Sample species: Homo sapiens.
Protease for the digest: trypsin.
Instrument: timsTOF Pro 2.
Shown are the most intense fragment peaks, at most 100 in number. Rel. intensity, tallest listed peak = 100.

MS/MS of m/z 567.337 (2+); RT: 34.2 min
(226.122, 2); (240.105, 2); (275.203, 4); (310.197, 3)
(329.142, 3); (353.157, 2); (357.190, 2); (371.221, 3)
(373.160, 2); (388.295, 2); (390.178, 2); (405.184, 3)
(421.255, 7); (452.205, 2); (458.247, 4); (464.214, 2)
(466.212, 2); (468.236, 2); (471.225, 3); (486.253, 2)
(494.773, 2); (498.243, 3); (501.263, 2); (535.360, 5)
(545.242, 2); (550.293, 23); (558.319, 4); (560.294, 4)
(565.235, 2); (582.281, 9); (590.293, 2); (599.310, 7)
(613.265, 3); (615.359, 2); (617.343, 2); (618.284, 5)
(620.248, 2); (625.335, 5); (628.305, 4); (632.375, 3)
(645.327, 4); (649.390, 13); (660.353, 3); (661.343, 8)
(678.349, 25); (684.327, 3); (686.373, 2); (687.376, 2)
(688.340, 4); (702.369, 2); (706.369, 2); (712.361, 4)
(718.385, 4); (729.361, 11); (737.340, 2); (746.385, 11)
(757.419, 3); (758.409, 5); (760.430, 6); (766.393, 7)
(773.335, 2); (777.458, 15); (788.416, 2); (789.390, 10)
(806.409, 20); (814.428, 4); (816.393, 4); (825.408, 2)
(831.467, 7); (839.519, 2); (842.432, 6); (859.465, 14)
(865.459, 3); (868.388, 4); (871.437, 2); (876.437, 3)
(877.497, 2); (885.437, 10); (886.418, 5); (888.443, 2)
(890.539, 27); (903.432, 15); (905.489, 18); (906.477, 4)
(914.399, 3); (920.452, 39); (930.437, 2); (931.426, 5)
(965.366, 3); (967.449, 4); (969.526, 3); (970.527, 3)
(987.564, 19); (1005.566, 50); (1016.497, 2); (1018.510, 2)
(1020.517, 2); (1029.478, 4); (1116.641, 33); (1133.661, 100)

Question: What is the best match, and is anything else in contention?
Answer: KDLQNFLKK
Chance of being right: 99%

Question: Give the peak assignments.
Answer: parent = 1133.661, y8 = 1005.566, y7 = 890.539, b8 = 987.564, y6 = 777.458, b7 = 859.465, b6 = 746.385, b6-NH3 = 729.361, b5-NH3 = 582.281, b5 = 599.310, a7 = 831.467, y6-NH3 = 760.430, b7-NH3 = 842.432, y4 = 535.360, a6 = 718.385, y2 = 275.203, b8-NH3 = 970.527, y5-NH3 = 632.375, y8-NH3++ = 494.773, y3 = 388.295, internal QNF = 390.178, b4-NH3 = 468.236, b2-H2O = 226.122
Further peaks fit a co-eluting peptide: DVNQQEFVR/2 at m/z 567.78, with b3 = 329.142, y3 = 421.255, y4 = 550.293, y6 = 806.409, y7 = 920.452